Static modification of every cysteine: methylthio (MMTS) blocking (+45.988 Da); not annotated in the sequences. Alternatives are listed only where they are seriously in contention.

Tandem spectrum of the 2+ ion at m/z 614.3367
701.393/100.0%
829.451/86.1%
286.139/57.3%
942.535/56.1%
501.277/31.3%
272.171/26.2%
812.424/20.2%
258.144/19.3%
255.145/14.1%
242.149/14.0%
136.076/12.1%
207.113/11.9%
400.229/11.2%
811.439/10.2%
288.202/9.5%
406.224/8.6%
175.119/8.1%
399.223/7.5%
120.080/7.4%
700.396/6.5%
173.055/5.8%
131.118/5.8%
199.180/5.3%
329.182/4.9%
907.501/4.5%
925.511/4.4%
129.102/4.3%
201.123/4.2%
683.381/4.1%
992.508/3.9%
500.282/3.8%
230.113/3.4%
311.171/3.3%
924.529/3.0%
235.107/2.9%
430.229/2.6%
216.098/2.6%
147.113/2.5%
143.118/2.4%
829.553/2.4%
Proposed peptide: DGILQSLTQPR [near certain, 99%]
Chemical formula: C52H90N16O18; Calculated monoisotopic mass: 1226.6619 Da; Mass error: -2.5 ppm; Explained intensity: 86%; Bond coverage: 8 of 10; From protein: Uncharacterized protein (AXG93_4324s1290, A0A176W1P3); Position in protein: 1174-1184; Observed mass: 1226.659 Da; Order not fixed by the main ion series: D1-G2, S6-L7
Peak annotations: y1 +R at 175.119 | y2 +P at 272.171 | y3 +Q at 400.229 | y4 +T at 501.277 | y6 +SL at 701.393 | y7 +Q at 829.451 | y8 +L at 942.535 | b2 +DG at 173.055 | b3 +I at 286.139 | b4 +L at 399.223 | y2-NH3 at 255.145 | y6-H2O at 683.381 | y7-H2O at 811.439 | y7-NH3 at 812.424 | y7-H2O^2+ at 406.224 | y8-H2O at 924.529 | y8-NH3 at 925.511 | a3 at 258.144 | internal SL at 201.123 | internal QS at 216.098 | internal TQ at 230.113 | internal LQ at 242.149 | internal LQS-H2O at 311.171 | internal LQS at 329.182 | internal QSLT at 430.229

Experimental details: Organism(s): Marchantia polymorpha. Digestion was done with trypsin. The spectra come from Orbitrap Exploris 480, and fragmentation was by HCD.